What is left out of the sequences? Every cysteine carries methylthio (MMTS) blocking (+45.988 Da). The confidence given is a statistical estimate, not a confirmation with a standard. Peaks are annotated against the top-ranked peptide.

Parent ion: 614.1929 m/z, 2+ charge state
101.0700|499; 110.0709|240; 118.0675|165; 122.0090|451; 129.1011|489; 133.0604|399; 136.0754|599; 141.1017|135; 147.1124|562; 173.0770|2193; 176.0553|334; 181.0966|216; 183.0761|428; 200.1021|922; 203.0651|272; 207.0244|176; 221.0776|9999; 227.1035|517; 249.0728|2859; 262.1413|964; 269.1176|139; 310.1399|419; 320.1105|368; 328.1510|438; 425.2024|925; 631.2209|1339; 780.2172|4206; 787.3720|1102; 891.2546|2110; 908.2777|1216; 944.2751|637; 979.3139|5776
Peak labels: 147.1124 -> y1, 262.1413 -> y2, 425.2024 -> y3, 631.2209 -> y5, 780.2172 -> y6, 908.2777 -> y7, 979.3139 -> y8, 249.0728 -> b2, 320.1105 -> b3, 129.1011 -> y1-H2O, 891.2546 -> y7-NH3, 122.0090 -> a1, 221.0776 -> a2, 200.1021 -> int AQ, 207.0244 -> int CG, 101.0700 -> Q immonium, 136.0754 -> Y immonium
Candidates, best first:
* CVAQCGCYDK | 0.99
Modifications: only the fixed ones | Formula: C46H74N12O15S6 | Precursor mass error: -0.7 ppm | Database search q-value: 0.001 | Observed mass: 1226.371 Da

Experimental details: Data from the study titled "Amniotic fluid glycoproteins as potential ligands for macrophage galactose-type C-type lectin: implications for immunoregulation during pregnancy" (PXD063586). Derived from Homo sapiens. Sample details: material: amniotic fluid. The protease here was trypsin. The instrument was Orbitrap Exploris 480.